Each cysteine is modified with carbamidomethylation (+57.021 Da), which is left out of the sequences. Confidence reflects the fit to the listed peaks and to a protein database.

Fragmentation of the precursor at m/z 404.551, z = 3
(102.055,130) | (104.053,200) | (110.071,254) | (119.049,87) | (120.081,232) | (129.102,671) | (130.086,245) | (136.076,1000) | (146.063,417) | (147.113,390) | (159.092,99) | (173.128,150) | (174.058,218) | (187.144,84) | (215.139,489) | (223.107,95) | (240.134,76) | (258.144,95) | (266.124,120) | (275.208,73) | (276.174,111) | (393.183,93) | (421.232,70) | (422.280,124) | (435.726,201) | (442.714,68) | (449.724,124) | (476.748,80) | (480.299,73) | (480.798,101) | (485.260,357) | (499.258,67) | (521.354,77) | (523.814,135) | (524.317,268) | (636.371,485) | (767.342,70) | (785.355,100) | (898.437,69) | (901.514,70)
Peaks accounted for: y2 +PV (215.139); b3 +AGH (266.124); b7 (785.355); b7²⁺ (393.183); b8 +I (898.437); b8²⁺ (449.724); b9²⁺ +V (499.258); b7-H2O (767.342); immonium E (102.055); immonium H (110.071); immonium F (120.081)
Candidate sequences: {"AGHFDKEIVPV": "70%"}

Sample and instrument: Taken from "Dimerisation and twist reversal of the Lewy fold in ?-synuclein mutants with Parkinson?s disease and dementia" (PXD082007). The sample was prepared from Homo sapiens. Digested with trypsin. Peptides were fragmented with HCD.